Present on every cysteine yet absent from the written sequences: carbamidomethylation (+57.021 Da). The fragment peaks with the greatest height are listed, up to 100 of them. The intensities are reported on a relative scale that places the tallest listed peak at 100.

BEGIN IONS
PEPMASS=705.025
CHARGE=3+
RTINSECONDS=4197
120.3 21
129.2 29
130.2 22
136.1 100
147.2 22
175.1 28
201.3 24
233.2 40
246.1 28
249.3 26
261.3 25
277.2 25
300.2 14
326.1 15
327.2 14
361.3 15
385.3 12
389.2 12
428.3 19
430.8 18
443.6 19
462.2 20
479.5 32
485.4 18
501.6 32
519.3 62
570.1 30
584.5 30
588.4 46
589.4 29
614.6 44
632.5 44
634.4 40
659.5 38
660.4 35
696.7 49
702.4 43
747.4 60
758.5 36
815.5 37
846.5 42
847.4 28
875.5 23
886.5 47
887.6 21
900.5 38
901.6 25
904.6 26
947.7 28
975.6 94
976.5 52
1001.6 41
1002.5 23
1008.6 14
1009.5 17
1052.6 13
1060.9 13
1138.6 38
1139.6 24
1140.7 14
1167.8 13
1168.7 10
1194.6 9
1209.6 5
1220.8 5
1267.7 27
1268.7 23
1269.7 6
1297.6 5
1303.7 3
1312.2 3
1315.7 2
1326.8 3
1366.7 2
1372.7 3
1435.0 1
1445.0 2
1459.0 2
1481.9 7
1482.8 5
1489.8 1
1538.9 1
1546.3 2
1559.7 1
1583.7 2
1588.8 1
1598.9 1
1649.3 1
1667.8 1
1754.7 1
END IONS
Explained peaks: {"175.1": "y1+", "246.1": "y2+", "361.3": "y3+", "462.2": "y4+", "519.3": "y5+", "632.5": "y6+", "747.4": "y7+", "846.5": "y8+", "1209.6": "y11+", "904.6": "b8+", "1267.7": "b11+", "634.4": "b11++", "1366.7": "b12+", "1481.9": "b13+", "886.5": "b8-H2O+", "129.2": "a1+", "479.5": "b9-H2O++ or y9-H2O++", "570.1": "b10++ or y10++", "975.6": "y9+ or b9+", "1138.6": "y10+ or b10+", "120.3": "immonium F", "136.1": "immonium Y", "847.4": "y8+ iso1", "1268.7": "b11+ iso1", "1482.8": "b13+ iso1"}
Hits: {"RVLFSDVSAYEVDLGTDAR": "98%"}
Modified residues: none
Share of listed intensity explained: 42%
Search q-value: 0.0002
Measured neutral mass: 2112.053 Da

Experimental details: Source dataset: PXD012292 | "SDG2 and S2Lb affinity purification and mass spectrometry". Sample organism: Arabidopsis thaliana. Sample conditions: material: seedlings; time: 10 days old. The peptides come from proteins digested with trypsin. The instrument was Orbitrap Fusion. The fragment scans are low resolution (about ±0.5 m/z).